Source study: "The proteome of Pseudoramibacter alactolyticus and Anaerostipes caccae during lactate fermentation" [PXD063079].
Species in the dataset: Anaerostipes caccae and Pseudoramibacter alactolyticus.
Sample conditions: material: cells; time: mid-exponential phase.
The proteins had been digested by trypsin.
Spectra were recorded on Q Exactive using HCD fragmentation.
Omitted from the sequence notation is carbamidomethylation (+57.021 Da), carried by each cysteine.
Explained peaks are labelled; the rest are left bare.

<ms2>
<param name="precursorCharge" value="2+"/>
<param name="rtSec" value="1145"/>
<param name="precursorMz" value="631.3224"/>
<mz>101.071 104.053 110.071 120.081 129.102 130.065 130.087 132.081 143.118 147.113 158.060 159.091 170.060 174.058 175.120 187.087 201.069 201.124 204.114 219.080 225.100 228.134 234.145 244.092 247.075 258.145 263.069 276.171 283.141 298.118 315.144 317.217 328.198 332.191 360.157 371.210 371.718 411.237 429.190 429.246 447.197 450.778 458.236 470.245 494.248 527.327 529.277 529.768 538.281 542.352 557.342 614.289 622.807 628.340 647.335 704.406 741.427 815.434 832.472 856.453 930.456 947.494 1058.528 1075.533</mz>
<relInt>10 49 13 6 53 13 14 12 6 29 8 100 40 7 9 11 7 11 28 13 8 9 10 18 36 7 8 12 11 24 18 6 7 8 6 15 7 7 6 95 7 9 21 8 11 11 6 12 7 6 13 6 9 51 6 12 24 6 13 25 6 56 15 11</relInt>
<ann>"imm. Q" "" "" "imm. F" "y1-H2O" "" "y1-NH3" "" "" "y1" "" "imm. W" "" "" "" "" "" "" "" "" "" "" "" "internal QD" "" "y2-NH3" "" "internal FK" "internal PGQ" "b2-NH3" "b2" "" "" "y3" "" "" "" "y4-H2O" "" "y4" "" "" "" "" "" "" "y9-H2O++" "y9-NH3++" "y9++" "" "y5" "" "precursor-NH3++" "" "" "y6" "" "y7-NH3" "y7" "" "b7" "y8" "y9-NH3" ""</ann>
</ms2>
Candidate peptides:
1. WQDQFKPGQK	99%
Modified residues: none | Elemental formula: C58H84N16O16 | Mass error: +4.1 ppm | Explained intensity: 51% | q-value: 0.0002 | Taxon: Anaerostipes caccae | Residues the ladder does not order: G8-Q9